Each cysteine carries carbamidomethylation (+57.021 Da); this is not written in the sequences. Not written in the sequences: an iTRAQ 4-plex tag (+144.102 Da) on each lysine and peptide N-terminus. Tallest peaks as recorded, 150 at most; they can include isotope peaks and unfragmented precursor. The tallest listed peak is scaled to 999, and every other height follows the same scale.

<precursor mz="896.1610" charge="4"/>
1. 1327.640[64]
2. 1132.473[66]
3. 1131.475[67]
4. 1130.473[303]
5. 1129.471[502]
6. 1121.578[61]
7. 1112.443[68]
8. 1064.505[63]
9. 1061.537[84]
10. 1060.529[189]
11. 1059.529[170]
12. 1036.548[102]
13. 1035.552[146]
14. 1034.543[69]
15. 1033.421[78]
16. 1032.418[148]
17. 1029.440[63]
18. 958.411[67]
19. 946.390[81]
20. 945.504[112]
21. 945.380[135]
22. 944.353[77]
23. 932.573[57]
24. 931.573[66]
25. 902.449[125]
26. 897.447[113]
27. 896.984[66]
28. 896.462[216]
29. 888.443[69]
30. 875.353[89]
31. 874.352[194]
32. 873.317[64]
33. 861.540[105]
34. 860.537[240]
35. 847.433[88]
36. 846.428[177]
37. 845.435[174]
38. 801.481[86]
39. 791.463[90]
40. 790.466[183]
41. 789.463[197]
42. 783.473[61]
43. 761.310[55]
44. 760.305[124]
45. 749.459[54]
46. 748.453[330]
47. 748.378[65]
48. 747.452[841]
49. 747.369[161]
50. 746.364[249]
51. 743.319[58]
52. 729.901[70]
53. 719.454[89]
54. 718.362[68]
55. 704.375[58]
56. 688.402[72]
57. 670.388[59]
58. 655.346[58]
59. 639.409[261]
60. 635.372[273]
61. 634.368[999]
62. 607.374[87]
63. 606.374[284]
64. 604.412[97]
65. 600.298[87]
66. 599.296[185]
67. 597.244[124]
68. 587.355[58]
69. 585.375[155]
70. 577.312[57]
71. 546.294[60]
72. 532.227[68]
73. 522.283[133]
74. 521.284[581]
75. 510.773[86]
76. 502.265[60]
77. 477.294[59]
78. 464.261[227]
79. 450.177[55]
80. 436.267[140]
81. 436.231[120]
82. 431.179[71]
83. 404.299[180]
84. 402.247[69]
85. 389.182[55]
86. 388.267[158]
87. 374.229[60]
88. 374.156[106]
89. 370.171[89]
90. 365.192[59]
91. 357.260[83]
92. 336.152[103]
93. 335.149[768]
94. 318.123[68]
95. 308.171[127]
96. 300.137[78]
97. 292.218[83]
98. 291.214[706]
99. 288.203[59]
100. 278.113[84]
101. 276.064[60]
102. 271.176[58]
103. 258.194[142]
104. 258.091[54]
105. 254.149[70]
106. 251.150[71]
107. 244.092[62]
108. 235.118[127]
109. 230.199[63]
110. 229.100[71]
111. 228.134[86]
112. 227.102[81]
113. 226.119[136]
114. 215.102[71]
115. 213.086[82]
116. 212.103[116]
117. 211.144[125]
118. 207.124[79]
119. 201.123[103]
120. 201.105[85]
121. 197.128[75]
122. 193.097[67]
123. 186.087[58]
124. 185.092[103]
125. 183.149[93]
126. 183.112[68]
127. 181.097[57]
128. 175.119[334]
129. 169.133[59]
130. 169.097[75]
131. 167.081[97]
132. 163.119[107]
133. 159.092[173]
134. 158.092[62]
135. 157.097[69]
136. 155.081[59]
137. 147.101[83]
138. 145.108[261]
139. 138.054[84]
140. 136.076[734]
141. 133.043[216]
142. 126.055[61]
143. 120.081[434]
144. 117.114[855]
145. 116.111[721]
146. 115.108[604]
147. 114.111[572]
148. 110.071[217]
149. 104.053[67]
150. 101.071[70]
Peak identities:
y1: 175.119
y2: 335.149
y3: 450.177
y4: 597.244
y5: 760.305
y6: 874.352
y7: 945.380
y8: 1032.418
y9: 1129.471
y15++: 958.411
b1: 308.171
b2: 365.192
b3: 464.261
b4: 521.284
b5: 634.368
b6: 747.452
b7: 860.537
b8: 931.573
b16++: 902.449
y1-NH3: 158.092
y2-NH3: 318.123
y9-NH3: 1112.443
a3: 436.267
a5: 606.374
a6: 719.454
int GP: 155.081
int GV: 157.097
int PS-H2O: 167.081
int PS: 185.092
int AN: 186.087
int PH-CO: 207.124
int PH: 235.118
int HI: 251.150
int CP: 258.091
int DC: 276.064
int NY: 278.113
int PSAN: 370.171
imm. Q: 101.071
imm. M: 104.053
imm. H: 110.071
imm. F: 120.081
imm. C(cam): 133.043
imm. Y: 136.076
intact tag: 145.108
tag reporter: 114.111
tag reporter: 115.108
tag reporter: 116.111
tag reporter: 117.114
y2 isotope: 336.152
b4 isotope: 522.283
a5 isotope: 607.374
b5 isotope: 635.372
b6 isotope: 748.453
b6 2nd isotope: 749.459
y5 isotope: 761.310
b7 isotope: 861.540
y6 isotope: 875.353
b8 isotope: 932.573
y7 isotope: 946.390
y8 isotope: 1033.421
y9 isotope: 1130.473
y9 2nd isotope: 1131.475
y9 3rd isotope: 1132.473
Ranking:
* YGVGLLIAGYDDMGPHIFQTCPSANYFDCR (near certain, 99%)
Mods: only the fixed ones | Chemical formula: C157[13C]3H233N40[15N]O47S3 | Calculated mass: 3580.6336 Da | Matched intensity: 61% | Bonds covered: 19 of 29 | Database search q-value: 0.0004 | Protein: Proteasome subunit alpha type-1 (Psma1, Q9R1P4) | Measured neutral mass: 3580.615 Da | Cleavage: one end was not made by the enzyme

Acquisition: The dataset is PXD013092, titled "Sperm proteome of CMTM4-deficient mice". Sample from Mus musculus. Sample details: material: sperm; itraq mix: Cmtm4 knockout and wild type. Proteolysis: trypsin. The mass spectrometer used for acquisition was Q Exactive.